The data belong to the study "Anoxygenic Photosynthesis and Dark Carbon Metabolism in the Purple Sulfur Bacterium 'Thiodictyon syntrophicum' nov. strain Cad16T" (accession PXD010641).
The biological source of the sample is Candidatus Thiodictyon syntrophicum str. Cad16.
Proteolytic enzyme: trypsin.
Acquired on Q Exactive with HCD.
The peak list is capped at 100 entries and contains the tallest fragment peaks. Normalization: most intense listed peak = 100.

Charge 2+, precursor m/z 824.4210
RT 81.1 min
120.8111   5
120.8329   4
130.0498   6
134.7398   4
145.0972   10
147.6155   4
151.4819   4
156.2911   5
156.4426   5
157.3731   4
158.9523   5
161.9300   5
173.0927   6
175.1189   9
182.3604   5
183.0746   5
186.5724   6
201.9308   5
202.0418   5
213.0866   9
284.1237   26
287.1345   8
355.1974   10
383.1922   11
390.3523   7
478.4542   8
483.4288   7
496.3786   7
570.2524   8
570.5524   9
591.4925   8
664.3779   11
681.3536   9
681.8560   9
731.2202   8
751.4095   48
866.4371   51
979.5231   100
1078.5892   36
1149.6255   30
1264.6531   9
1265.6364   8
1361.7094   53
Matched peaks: 175.1189 = y1 | 664.3779 = y5 | 751.4095 = y6 | 866.4371 = y7 | 979.5231 = y8 | 1078.5892 = y9 | 1149.6255 = y10 | 1264.6531 = y11 | 1361.7094 = y12 | 681.3536 = y12++ | 173.0927 = b2 | 287.1345 = b3 | 570.2524 = b6 | 145.0972 = a2 | 213.0866 = internal PD | 284.1237 = internal PDA | 383.1922 = internal PDAV | 681.8560 = y12++ iso1
Interpretation: TANPDAVIDSFTQLR
Conf.: very high
Alternative assignments: -
Modifications: none; Error: +0.6 ppm; Explained intensity: 75%; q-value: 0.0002; Species: Candidatus Thiodictyon